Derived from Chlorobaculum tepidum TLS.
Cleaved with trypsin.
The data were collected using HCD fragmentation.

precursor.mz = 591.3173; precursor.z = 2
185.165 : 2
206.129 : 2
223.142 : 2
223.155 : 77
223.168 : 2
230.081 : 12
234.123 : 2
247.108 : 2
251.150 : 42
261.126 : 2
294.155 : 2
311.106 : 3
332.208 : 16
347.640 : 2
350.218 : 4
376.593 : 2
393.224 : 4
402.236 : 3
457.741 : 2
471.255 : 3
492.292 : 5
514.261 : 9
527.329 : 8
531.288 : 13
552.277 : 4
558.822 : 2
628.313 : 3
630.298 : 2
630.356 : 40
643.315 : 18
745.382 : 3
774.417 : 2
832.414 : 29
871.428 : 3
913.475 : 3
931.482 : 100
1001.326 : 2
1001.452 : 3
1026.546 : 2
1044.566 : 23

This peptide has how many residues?
The peptide is 11 residues long.

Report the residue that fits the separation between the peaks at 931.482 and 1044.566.
Gap 113.084: leucine or isoleucine (L/I), residue mass 113.084.

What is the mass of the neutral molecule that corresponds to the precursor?
1180.620 Da, which is the difference m/z − 1.00728 multiplied by 2.

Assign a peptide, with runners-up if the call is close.
HIVSDVPGTTR (almost certain, 99%)

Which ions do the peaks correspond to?
| m/z | ion |
|---|---|
| 931.482 | y9 |
| 223.155 | a2 |
| 251.150 | b2 |
| 630.356 | y6 |
| 832.414 | y8 |
| 1044.566 | y10 |
| 332.208 | b3-H2O |
| 531.288 | y5 |
| 514.261 | y5-NH3 |
| 552.277 | b5 |
| 350.218 | b3 |
| 913.475 | y9-H2O |
| 745.382 | y7 |
| 1026.546 | y10-H2O |

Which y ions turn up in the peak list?
y5, y6, y7, y8, y9 and y10.

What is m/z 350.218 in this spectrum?
m/z 350.218 corresponds to b3, i.e. the first 3 residues (HIV), charge 1+.